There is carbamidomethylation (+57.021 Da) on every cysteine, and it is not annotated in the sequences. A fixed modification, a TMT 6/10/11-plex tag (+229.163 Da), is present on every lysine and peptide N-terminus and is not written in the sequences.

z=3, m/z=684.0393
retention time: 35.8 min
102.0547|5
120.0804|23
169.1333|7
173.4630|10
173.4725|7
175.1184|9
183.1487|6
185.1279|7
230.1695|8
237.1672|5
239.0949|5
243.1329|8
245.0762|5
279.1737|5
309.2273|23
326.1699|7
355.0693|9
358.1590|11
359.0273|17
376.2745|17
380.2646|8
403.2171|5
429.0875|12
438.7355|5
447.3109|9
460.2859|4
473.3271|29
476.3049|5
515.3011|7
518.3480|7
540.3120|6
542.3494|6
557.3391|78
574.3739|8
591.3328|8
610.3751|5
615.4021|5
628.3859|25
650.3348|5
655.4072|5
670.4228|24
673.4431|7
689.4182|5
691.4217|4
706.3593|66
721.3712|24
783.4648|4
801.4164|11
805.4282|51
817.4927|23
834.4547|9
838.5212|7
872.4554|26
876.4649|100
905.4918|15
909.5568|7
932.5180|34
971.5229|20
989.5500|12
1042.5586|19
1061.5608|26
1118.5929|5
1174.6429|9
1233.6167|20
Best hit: FVDDVALEDFLPTLAR (0.99)
Modifications: only the fixed ones
Chemical formula: C92[13C]4H149N20[15N]O28
Calculated monoisotopic mass: 2049.0985 Da
Precursor error: -1.2 ppm
Explained intensity: 57%
Bond coverage: 12 of 15
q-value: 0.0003
Source protein: Putative rho guanyl-nucleotide exchange factor (CTHT_0036870, G0S7M6)
Location: 737-752
Protein's organism: Chaetomium thermophilum
Precursor neutral mass: 2049.096 Da
Marked peaks: [(102.0547, "imm. E"), (120.0804, "imm. F"), (175.1184, "y1+"), (185.1279, "int AL"), (230.1695, "intact tag"), (243.1329, "int LE"), (245.0762, "int ED"), (279.1737, "y5++"), (358.1590, "int LED"), (460.2859, "y4+"), (476.3049, "b2+"), (540.3120, "y5-NH3+"), (557.3391, "y5+"), (591.3328, "b3+"), (670.4228, "y6+"), (706.3593, "b4+"), (805.4282, "b5+"), (817.4927, "y7+"), (876.4649, "b6+"), (932.5180, "y8+"), (989.5500, "b7+"), (1061.5608, "y9+"), (1118.5929, "b8+"), (1174.6429, "y10+"), (1233.6167, "b9+")]

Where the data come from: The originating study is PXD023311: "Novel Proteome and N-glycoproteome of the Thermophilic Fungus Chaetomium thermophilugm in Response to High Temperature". Species of origin: Thermochaetoides thermophila. Experimental condition: strain: CGMCC 3.17990; material: mycelium; medium: CCM medium; time: 3 days growth; temperature: 30, 50 and 55 °C mixed in one TMT set; fraction: 1. The digest was prepared with trypsin. The spectra come from Q Exactive Plus, and fragmentation was by HCD.